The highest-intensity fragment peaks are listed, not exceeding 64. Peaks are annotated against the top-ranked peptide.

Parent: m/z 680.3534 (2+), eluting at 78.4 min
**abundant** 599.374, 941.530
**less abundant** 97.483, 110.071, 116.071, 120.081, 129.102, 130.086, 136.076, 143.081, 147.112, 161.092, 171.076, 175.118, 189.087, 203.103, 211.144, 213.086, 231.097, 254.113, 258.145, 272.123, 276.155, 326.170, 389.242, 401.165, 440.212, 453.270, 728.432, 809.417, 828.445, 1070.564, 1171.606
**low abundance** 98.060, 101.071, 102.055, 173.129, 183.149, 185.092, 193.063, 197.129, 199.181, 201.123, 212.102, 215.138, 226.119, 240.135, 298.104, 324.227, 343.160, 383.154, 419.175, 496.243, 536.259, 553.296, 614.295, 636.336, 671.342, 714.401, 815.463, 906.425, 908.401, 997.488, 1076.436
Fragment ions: y5 (599.374), y8 (941.530), y7 (828.445), internal TE (231.097), b3-H2O (272.123), y1-H2O (129.102), y2-H2O (258.145), y2 (276.155), b2-H2O (171.076), y1 (147.112), a2 (161.092), internal TT (203.103), y3 (389.242), b4-H2O (401.165), y10 (1171.606), internal PLIE (453.270), b2 (189.087), y1-NH3 (130.086), internal LNDP (440.212), internal PL (211.144), y9 (1070.564), internal DP (213.086), internal DPL (326.170), internal LND (343.160), internal DP-CO (185.092), y6 (714.401), internal PL-CO (183.149), imm(E) (102.055), internal PLI (324.227), b4 (419.175), p-H2O²⁺ (671.342)
Sequence: STTELNDPLIEK
Reliability: secure, 99%
Calculated mass: 1358.6929 Da
Precursor mass error: -0.5 ppm
Matched intensity: 69%
Cleavages seen: 9 of 11
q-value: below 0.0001
Source protein: LIM domain only 7 (Lmo7, A0AAQ4VMW3)
Location: 1460-1471
Organism: Mus musculus
Measured neutral mass: 1358.692 Da
Residues whose order the peaks leave open: S1-T2, P8-L9

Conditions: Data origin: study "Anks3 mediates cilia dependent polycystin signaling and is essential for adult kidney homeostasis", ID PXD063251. The sample derives from Mus musculus. Experimental condition: strain: Pkd1 flox/flox; Pax8rtTA; TetOCre; material: primary kidney cell culture; extract: anti-Anks3 immunoprecipitate, 75 kDa gel band. Digestion of the proteins employed trypsin. Measurements were performed with Q Exactive Plus as the instrument.